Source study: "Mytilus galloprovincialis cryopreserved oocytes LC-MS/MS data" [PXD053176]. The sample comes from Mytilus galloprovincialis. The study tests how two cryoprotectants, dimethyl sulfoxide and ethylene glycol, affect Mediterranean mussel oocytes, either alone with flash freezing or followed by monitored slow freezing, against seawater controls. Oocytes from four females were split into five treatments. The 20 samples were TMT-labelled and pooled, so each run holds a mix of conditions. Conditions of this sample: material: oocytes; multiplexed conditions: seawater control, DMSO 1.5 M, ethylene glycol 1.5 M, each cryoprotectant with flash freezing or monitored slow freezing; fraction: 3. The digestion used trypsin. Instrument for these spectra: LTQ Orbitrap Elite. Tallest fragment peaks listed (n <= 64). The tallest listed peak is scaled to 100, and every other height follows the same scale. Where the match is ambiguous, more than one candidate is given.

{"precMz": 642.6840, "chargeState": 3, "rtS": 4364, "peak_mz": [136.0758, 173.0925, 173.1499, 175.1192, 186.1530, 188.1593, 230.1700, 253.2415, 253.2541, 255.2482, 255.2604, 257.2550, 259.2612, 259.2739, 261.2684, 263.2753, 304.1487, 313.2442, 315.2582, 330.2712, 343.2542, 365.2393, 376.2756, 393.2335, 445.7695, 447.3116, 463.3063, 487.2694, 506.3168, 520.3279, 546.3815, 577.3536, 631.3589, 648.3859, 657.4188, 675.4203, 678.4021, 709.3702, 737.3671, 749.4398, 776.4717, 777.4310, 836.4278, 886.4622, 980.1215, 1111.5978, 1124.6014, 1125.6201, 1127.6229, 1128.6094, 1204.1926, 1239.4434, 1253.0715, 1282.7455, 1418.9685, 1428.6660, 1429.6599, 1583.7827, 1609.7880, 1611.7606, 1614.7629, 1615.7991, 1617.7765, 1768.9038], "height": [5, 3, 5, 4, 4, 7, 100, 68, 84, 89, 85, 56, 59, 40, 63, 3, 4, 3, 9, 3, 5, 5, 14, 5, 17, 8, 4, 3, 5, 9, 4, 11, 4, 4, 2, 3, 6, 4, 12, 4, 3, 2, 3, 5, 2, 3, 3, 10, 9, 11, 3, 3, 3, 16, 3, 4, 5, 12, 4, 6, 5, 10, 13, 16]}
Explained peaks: 230.1700 = intact tag, 376.2756 = y1, 1583.7827 = y12, 577.3536 = b3, 315.2582 = a1, 520.3279 = y3, 678.4021 = b4, 506.3168 = b2, 136.0758 = immonium Y, 343.2542 = b1, 463.3063 = y2, 749.4398 = b5, 648.3859 = y4, 631.3589 = y4-NH3, 777.4310 = y5
Interpretation: (tmt)-IYATAERDEQGSK(tmt) (90%)
Chemical formula: C77[13C]8H138N20[15N]2O28; Theoretical neutral mass: 1925.0260 Da; Precursor mass error: +2.2 ppm; Matched intensity: 20%; Cleavages seen: 10 of 12; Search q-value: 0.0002; From protein: Kalirin (MGAL_10B021870, A0A8B6HHY4); Organism: Mytilus galloprovincialis; Measured neutral mass: 1925.030 Da; Stretches of unproven order: E6-D8